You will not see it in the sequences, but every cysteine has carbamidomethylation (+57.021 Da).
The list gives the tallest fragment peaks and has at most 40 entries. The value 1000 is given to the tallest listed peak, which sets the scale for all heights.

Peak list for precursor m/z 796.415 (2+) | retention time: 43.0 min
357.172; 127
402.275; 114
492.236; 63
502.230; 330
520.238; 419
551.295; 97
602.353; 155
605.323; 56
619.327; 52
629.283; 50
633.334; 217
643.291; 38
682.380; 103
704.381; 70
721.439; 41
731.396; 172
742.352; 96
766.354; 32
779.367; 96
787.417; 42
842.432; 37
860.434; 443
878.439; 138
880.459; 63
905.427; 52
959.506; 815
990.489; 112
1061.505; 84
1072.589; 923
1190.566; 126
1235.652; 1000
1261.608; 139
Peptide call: (ac)-ADKYIVEEAEALAK (high, 99%)
Modifications: acetylation on the N-terminus; Molecular formula: C71H114N16O25; Intensity explained: 85%; Backbone bonds with an ion: 10 of 13; Measured neutral mass: 1590.815 Da; Residues the ladder does not order: A1-D2, L12-K14
Annotated peaks:
357.172; 127 [b3]
402.275; 114 [y4]
492.236; 63 [unknown]
502.230; 330 [b4-H2O]
520.238; 419 [b4]
551.295; 97 [unknown]
602.353; 155 [y6]
605.323; 56 [unknown]
619.327; 52 [unknown]
629.283; 50 [unknown]
633.334; 217 [b5]
643.291; 38 [unknown]
682.380; 103 [y12(2+)]
704.381; 70 [unknown]
721.439; 41 [unknown]
731.396; 172 [y7]
742.352; 96 [unknown]
766.354; 32 [unknown]
779.367; 96 [unknown]
787.417; 42 [precursor-H2O(2+)]
842.432; 37 [y8-H2O]
860.434; 443 [y8]
878.439; 138 [unknown]
880.459; 63 [unknown]
905.427; 52 [unknown]
959.506; 815 [y9]
990.489; 112 [b8]
1061.505; 84 [b9]
1072.589; 923 [y10]
1190.566; 126 [b10]
1235.652; 1000 [y11]
1261.608; 139 [b11]

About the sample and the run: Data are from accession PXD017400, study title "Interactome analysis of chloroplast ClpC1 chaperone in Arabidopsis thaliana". Source organism: Arabidopsis thaliana. Sample details: material: rosette leaf, StrepTactin affinity eluate. Cleaved with trypsin. Which instrument? Q Exactive.